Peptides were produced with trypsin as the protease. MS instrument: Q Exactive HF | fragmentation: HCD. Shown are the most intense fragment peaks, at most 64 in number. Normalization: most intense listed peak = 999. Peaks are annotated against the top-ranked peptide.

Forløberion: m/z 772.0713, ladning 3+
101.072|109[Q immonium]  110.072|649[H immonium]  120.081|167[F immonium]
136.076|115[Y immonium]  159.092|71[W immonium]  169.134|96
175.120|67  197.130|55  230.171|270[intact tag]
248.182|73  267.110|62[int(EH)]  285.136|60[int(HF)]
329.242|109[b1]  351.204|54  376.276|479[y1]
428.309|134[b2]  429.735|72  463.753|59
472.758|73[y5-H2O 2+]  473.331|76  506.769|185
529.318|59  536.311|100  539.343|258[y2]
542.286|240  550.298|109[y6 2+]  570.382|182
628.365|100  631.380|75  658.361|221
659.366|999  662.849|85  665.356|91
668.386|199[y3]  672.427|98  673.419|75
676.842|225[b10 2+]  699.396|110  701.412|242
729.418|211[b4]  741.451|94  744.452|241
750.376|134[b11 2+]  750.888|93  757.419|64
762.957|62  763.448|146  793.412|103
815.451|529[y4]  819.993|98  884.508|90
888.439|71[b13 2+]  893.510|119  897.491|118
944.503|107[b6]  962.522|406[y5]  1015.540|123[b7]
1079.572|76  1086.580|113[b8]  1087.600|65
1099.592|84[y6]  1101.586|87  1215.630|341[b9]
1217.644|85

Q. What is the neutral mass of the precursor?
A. A neutral mass of 2313.192 Da follows from (m/z − 1.00728) × 3.

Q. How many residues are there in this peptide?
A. Peptide length = 15 residues.

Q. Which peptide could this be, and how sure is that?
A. (tmt)-VVWDSQAAEHFFEYK(tmt)
Probability correct: 99%
Not ruled out: none

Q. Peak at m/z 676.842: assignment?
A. m/z 676.842 is due to b10 2+, that is, the first 10 residues (VVWDSQAAEH), charge 2+.

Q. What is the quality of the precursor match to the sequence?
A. The theoretical m/z is 772.0685, which gives an error of +3.7 ppm.

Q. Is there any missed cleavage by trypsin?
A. None.